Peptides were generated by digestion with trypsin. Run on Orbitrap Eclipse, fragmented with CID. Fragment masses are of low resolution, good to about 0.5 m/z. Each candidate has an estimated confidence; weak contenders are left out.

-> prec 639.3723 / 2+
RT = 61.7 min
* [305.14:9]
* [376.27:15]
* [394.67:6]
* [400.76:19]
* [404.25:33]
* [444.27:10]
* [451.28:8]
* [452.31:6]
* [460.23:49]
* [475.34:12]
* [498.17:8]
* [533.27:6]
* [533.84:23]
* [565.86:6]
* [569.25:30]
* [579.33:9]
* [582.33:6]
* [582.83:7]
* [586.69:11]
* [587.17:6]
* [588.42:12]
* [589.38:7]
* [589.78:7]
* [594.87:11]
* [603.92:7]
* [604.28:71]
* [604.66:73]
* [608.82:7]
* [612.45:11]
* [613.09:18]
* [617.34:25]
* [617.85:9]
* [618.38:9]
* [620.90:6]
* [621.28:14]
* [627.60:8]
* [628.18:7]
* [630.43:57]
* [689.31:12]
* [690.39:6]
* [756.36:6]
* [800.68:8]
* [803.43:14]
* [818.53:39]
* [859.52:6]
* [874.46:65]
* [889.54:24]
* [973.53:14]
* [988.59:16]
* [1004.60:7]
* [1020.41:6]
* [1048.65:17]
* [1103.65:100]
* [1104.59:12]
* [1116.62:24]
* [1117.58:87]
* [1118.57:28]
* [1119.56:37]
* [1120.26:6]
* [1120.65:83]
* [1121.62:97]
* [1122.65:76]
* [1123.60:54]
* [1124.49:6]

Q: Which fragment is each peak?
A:
376.27	a1
404.25	b1
460.23	y4
475.34	b2
588.42	b3
630.43	parent-H2O²⁺
689.31	b4
803.43	y7
818.53	b5
874.46	y8
889.54	b6
988.59	b7
1103.65	b8
1104.59	b8+i

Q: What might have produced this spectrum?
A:
1. [TMTpro]-VALTEAVDR, firm

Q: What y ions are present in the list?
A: y4, y7 and y8.